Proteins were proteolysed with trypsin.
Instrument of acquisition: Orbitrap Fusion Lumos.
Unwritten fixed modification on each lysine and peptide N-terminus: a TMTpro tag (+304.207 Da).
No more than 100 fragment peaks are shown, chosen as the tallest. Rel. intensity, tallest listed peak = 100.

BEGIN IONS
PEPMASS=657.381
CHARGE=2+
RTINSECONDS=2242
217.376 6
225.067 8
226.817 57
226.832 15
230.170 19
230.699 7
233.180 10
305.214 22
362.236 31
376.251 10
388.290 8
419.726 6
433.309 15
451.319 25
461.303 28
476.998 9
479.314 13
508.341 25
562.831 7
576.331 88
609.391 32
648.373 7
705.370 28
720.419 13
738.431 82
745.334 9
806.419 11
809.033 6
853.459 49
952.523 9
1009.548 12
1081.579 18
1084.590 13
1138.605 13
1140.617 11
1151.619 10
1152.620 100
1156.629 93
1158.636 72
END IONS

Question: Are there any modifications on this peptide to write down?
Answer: Yes. Modification entry: deamidation on N3.

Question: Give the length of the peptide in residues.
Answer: 7 amino acid residues.

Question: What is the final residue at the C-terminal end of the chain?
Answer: K = lysine.

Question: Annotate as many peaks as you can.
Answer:
y1	451.319
y2	508.341
y3	609.391
y4	738.431
y5	853.459
y6	952.523
b1	362.236
b2	461.303
b3	576.331
b4	705.370
b5	806.419
y4-H2O	720.419
a2	433.309
precursor-H2O^2+	648.373
cleaved tag	305.214

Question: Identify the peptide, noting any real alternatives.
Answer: GVN[Deamidated]ETGK (firm, 99%)

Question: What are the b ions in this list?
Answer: b1, b2, b3, b4 and b5.

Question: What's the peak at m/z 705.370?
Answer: The signal at m/z 705.370 is annotated b4: the first 4 residues (GVNE), charge 1+.